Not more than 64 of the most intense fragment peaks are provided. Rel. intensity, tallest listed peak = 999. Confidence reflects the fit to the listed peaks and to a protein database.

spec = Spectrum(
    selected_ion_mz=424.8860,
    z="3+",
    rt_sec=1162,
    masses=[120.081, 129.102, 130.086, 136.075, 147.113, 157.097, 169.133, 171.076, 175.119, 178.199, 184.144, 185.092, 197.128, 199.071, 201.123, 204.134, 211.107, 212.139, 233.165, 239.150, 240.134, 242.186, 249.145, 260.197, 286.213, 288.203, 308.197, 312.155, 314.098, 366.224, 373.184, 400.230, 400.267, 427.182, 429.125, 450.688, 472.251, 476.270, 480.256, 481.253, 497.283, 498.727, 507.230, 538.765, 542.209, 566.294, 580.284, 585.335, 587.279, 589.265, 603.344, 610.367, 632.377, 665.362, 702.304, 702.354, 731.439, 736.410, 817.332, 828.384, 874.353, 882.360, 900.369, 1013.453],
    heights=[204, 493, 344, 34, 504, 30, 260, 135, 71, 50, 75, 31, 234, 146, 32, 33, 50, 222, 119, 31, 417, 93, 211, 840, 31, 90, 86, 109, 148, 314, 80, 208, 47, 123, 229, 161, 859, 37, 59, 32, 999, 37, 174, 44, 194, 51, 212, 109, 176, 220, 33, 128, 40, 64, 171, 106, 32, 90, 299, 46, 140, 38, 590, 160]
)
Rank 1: (+26)-LGDDDVRTDLK (80%); alternatively none of these (20%)
Ions assigned:
129.102,y_1-H2O
130.086,y_1-NH3
147.113,y_1
169.133,a_2
197.128,b_2
242.186,y_2-H2O
260.197,y_2
312.155,b_3
366.224,y_6^2+
373.184,int. RTD
427.182,b_4
472.251,int. DVRT
476.270,y_4
481.253,y_8^2+
507.230,b_9^2+
538.765,y_9^2+
542.209,b_5
632.377,y_5
731.439,y_6
1013.453,b_9

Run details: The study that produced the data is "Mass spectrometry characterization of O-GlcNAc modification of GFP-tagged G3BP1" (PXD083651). Species in the dataset: Homo sapiens and Rattus norvegicus. Sample conditions: strain: H9c2; material: cardiomyoblast cells, GFP-Trap eluate gel band; genotype: overexpression of human EGFP-G3BP1 (adenovirus); dose: MOI 50; time: 24 h after transduction; medium: DMEM with 10% fetal bovine serum; extract: GFP-Trap pull-down, in-gel trypsin digest; fraction: gel bands a-b (~79 kDa doublet). Proteolytic enzyme: trypsin. MS2 spectra: HCD, acquired on Orbitrap Fusion Lumos.